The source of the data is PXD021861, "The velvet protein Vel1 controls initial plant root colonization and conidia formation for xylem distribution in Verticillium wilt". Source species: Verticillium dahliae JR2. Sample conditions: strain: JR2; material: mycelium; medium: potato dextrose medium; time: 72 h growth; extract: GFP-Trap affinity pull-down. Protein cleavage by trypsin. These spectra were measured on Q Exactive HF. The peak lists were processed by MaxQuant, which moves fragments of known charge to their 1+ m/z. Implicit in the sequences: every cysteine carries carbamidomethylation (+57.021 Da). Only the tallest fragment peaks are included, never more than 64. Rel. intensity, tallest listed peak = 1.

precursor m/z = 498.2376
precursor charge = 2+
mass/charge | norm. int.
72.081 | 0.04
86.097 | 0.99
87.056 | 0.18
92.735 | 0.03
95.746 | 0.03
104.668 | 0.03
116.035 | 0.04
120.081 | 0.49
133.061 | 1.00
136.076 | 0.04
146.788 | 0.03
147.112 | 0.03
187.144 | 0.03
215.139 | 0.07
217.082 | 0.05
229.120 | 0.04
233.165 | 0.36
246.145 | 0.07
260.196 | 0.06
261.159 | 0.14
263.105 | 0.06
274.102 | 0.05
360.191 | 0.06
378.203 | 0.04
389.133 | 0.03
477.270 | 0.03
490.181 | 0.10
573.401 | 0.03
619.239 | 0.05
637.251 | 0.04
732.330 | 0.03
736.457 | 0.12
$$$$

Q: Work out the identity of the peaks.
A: 133.061: y(1) +N, 246.145: y(2) +I, 217.082: b(2) +TD, 274.102: b(3) +G, 490.181: b(5) +TD, 637.251: b(6) +F, 116.035: y(1)-NH3, 229.120: y(2)-NH3, 619.239: b(6)-H2O, 732.330: b(7)-H2O, 233.165: internal FL-CO, 261.159: internal FL, 263.105: internal DF, 389.133: internal DGTD, 86.097: L/I immonium, 87.056: N immonium, 120.081: F immonium

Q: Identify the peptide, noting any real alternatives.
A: TDGTDFLIN 0.99